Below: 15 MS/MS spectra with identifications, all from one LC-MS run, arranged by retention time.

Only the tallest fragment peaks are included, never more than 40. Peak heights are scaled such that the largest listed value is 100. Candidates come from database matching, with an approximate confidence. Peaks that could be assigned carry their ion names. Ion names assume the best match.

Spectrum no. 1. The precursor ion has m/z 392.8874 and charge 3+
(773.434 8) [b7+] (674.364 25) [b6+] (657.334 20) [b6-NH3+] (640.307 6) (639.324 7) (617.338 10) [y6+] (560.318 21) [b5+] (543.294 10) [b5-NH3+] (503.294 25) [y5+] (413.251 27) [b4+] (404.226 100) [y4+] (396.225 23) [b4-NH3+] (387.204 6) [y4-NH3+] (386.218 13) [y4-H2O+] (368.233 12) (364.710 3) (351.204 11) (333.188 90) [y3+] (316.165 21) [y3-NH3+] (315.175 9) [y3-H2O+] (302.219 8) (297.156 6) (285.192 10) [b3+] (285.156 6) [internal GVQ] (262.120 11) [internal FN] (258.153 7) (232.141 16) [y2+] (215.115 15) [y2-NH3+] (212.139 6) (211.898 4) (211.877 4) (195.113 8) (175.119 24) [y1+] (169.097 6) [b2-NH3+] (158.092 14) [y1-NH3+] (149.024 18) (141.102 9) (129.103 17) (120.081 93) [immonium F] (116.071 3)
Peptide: KGVQFNVATGR, probability 99%
Elemental formula: C51H85N17O15

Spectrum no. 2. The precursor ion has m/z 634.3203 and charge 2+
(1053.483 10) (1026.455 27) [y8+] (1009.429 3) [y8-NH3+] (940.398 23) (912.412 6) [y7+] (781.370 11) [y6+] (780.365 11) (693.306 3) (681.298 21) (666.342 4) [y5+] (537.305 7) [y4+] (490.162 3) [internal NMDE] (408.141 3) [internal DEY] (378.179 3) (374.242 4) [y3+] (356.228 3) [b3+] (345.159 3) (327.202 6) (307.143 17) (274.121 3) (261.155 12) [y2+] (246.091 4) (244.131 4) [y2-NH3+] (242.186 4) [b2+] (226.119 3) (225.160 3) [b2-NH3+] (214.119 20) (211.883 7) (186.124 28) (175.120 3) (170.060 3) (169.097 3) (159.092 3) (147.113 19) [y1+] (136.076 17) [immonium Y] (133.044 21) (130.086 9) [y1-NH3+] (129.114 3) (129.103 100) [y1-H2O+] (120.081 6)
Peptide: LKNMDEYLNK, probability 99%
Elemental formula: C55H90N14O18S
Further peaks fit a co-eluting peptide: NVIC[+57.0215]VGTTSC[+57.0215]R [z=2] - y1+ 175.120, b2+ 214.119, b3+ 327.202, y6+ 681.298, y7+ 780.365, y8+ 940.398, y9+ 1053.483

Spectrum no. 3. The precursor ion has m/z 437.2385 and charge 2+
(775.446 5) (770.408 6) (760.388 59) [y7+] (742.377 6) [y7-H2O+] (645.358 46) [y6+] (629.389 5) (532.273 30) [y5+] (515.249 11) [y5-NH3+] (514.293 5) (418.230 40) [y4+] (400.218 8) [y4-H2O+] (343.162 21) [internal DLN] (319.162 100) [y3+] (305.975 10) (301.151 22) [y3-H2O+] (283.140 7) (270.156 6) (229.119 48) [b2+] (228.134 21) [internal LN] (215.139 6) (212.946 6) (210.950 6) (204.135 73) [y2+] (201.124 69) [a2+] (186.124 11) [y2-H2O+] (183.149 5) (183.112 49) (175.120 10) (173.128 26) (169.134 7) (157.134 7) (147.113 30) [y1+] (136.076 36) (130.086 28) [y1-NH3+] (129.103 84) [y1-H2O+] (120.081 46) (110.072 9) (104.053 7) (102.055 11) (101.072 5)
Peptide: LDLNVDGK, probability 99%
Elemental formula: C37H64N10O14

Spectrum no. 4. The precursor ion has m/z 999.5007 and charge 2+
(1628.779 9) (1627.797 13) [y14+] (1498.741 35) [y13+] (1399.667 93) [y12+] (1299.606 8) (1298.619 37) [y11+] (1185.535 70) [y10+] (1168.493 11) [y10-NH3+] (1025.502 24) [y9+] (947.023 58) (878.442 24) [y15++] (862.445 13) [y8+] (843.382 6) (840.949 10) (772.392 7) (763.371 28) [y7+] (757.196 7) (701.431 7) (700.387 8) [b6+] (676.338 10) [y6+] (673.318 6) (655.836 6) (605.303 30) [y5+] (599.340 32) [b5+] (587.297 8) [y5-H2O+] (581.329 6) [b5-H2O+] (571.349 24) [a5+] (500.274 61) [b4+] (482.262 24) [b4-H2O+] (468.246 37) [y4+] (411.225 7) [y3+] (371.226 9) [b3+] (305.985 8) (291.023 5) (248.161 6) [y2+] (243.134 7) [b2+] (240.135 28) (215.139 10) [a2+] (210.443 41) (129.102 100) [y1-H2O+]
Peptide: LEKEVTIC[+57.0215]YVSAHGYTK, probability 99%
Elemental formula: C89H140N22O28S

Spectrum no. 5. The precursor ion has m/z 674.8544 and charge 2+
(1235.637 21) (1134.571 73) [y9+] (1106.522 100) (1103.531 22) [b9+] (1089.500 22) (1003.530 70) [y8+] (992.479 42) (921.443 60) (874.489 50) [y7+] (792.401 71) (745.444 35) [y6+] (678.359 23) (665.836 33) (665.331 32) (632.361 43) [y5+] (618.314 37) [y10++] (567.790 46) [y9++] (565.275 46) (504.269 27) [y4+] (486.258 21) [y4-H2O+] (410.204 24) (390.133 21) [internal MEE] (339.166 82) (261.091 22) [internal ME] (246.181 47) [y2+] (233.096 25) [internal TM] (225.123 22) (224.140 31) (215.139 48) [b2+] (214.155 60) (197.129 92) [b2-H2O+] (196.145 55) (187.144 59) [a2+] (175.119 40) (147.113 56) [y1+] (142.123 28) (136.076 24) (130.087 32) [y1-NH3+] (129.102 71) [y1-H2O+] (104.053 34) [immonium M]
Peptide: LTMEEIKEEVK, probability 99%
Elemental formula: C58H101N13O21S
Further peaks fit a co-eluting peptide: QLNAENINFER [z=2] - y1+ 175.119, y4+ 565.275, y5+ 678.359, y6+ 792.401, y7+ 921.443, y8+ 992.479, y9+ 1106.522

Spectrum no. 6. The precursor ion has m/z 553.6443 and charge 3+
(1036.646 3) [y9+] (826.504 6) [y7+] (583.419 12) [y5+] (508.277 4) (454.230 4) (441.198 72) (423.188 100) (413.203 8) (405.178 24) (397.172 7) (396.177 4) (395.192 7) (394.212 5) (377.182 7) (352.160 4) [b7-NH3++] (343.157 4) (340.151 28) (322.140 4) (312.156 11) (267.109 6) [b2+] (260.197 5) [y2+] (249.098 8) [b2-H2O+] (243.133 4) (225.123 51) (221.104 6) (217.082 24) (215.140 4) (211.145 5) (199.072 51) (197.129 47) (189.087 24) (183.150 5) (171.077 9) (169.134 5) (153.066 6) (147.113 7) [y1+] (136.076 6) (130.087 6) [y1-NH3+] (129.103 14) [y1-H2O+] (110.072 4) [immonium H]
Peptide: EHGGKNPLQDPLILK, probability 90%
Elemental formula: C74H123N21O22

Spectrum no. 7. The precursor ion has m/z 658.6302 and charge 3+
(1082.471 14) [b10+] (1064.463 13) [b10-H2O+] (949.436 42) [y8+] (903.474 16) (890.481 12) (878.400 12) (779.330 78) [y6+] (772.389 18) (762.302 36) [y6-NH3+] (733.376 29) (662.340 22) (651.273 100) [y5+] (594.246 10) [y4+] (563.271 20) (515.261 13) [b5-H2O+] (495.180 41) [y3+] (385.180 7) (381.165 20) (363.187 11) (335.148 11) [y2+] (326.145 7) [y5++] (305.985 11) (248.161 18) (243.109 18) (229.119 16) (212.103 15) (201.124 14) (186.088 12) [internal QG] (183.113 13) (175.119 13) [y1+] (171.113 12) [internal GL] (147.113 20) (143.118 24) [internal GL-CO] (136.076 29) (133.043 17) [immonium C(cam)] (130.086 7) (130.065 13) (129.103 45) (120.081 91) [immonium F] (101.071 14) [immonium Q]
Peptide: EGFKAQC[+57.0215]GFGLQGVC[+57.0215]C[+57.0215]R, probability 99%
Elemental formula: C82H128N26O25S3

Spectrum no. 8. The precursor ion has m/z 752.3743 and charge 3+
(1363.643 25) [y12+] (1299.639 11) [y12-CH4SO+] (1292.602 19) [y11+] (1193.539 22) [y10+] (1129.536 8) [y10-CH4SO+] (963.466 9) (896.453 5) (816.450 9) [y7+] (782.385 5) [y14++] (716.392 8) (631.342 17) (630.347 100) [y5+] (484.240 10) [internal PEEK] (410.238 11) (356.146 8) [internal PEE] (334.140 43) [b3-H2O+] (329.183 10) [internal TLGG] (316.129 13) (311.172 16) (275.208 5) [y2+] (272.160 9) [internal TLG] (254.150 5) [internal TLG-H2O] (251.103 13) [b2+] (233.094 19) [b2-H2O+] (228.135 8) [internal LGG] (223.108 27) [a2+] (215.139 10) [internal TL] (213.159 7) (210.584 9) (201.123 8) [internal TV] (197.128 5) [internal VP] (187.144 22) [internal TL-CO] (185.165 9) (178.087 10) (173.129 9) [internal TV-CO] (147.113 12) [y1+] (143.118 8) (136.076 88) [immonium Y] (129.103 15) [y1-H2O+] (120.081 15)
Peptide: YSTLGGITVAVDDM[+15.9949]SVPEEKK, probability 99%
Elemental formula: C97H159N23O36S

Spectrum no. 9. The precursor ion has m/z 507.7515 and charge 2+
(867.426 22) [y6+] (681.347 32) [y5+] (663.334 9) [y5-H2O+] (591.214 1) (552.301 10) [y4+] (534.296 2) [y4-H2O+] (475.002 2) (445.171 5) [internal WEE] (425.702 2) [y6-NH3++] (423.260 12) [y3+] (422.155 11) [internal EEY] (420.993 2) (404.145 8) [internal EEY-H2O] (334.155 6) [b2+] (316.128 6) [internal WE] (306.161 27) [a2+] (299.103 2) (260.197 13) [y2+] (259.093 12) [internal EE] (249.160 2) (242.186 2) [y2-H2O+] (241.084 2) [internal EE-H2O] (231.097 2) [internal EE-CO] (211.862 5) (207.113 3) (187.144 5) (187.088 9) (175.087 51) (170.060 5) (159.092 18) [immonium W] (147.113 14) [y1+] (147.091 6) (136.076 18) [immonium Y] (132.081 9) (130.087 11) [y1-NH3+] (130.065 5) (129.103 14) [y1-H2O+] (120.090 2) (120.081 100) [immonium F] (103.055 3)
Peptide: FWEEYLK, probability 99%
Elemental formula: C51H67N9O13

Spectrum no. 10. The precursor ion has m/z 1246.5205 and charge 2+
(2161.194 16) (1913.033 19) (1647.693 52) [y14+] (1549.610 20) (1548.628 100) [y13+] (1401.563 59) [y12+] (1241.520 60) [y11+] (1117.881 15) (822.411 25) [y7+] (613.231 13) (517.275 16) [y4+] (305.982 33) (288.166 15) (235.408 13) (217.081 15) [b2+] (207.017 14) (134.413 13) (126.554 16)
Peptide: SEVGEDEVVFC[+57.0215]SGC[+57.0215]DYAANVER, probability 90%
Elemental formula: C102H154N28O41S2

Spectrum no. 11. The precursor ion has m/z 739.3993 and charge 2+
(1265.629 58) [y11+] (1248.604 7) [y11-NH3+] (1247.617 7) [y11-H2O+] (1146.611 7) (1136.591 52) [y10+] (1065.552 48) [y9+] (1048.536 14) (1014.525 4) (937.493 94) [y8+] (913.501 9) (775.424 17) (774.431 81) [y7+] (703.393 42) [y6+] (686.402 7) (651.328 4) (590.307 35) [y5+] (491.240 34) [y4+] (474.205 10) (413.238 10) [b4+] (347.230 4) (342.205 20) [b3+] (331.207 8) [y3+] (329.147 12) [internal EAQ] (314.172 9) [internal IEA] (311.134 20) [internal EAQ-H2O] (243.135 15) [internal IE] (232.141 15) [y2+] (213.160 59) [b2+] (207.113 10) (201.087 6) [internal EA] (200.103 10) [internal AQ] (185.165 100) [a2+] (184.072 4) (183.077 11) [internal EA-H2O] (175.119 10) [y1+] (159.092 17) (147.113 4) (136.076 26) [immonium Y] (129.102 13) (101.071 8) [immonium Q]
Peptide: VIEAQYALVC[+57.0215]VGR, probability 90%
Elemental formula: C65H108N18O19S

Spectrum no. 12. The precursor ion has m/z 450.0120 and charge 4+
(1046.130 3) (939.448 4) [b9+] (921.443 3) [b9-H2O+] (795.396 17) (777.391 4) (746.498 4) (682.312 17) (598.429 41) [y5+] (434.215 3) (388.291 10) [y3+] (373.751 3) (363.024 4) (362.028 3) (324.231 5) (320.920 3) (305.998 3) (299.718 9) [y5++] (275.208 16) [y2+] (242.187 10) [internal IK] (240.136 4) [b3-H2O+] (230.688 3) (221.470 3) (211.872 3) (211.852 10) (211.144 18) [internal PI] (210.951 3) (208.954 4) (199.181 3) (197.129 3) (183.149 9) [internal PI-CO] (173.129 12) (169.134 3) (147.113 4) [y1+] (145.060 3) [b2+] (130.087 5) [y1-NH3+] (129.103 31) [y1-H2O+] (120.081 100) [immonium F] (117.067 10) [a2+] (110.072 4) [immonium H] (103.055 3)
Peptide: GSISIHTENIFPIIKK, probability 90%
Elemental formula: C83H137N21O23

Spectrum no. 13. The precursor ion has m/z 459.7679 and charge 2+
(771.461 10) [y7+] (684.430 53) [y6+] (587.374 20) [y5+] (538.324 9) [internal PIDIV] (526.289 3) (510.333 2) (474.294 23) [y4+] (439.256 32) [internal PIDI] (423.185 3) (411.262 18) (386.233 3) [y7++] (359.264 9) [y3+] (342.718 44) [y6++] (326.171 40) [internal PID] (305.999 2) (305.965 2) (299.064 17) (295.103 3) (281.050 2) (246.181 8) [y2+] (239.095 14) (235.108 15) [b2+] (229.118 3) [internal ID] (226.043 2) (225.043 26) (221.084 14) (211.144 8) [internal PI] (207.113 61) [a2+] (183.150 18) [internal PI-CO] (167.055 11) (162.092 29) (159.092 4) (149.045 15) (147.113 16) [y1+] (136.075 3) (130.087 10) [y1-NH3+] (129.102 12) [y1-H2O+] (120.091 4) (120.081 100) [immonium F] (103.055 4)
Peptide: FSPIDIVK, probability 99%
Elemental formula: C44H71N9O12

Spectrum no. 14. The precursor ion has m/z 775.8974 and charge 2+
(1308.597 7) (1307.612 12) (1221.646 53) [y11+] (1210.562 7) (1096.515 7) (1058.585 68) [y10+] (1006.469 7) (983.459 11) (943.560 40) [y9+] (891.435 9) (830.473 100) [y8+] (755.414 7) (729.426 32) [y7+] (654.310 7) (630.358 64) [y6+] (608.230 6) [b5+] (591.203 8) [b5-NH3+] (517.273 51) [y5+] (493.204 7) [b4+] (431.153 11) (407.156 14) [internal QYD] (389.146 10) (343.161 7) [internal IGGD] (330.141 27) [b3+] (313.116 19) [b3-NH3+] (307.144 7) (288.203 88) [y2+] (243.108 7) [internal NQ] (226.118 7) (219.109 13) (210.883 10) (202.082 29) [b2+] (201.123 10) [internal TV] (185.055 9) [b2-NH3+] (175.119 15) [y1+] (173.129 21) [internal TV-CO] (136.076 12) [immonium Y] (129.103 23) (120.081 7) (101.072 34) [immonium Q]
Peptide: SNQYDITVIGGDLR, probability 99%
Elemental formula: C66H107N19O24

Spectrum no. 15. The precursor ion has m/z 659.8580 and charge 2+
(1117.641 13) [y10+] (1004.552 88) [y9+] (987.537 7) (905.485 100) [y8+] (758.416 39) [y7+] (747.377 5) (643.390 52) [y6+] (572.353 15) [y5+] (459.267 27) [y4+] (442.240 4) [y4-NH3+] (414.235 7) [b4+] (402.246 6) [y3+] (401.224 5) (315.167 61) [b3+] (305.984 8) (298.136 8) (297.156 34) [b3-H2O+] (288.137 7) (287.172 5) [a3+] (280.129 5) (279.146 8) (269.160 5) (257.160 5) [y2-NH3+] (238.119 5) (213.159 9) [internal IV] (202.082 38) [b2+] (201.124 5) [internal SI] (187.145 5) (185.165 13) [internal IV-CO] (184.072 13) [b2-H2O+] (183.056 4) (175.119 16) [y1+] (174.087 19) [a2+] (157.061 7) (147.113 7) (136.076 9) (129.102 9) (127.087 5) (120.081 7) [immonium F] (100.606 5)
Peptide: NSIVFDALGQVR, probability 99%
Elemental formula: C58H95N17O18

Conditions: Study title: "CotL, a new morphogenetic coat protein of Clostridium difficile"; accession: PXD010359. The sample was obtained from Clostridioides difficile 630. Sample details: strain: 630; material: spores; extract: total spore proteins, urea 8 M. Proteolysis was carried out with trypsin. Instrument: Q Exactive HF; fragmentation: HCD.